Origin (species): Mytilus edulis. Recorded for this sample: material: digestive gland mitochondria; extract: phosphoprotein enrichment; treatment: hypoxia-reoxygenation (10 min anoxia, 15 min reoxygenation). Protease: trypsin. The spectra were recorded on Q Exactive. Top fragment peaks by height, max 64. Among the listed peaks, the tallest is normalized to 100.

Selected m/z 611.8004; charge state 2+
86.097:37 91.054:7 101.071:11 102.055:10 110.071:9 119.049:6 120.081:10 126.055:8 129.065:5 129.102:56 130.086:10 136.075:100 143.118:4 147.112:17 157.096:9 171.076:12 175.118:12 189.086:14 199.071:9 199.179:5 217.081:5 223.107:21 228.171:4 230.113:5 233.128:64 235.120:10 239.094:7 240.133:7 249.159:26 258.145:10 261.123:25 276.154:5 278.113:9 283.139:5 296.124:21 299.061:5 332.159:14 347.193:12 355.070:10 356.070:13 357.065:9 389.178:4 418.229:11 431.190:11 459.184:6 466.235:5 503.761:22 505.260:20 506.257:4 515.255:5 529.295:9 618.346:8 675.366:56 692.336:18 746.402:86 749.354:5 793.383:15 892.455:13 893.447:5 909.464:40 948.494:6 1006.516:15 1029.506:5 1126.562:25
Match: ESPYAGLSAAEK
Estimated confidence: high, 99%
Modifications: none
Calculated monoisotopic mass: 1221.5877 Da
Backbone bonds with an ion: 10 of 11
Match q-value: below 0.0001
Source protein: TIM21-like protein, mitochondrial (MEDL_50818, A0A8S3TXW2)
Protein's organism: Mytilus edulis
Measured neutral mass: 1221.586 Da
Annotation: immonium L/I 86.097 | internal AG-CO 101.071 | a1 102.055 | internal AG 129.065 | y1-H2O 129.102 | y1-NH3 130.086 | immonium Y 136.075 | y1 147.112 | a2 189.086 | b2-H2O 199.071 | b2 217.081 | internal SAA 230.113 | internal PY-CO 233.128 | y2-H2O 258.145 | internal PY 261.123 | y2 276.154 | b3-H2O 296.124 | internal PYA 332.159 | y3 347.193 | internal PYAG 389.178 | y4 418.229 | b4-H2O 459.184 | y10²⁺ 503.761 | y5 505.260 | y6 618.346 | y7 675.366 | y8 746.402 | y9 909.464 | y10 1006.516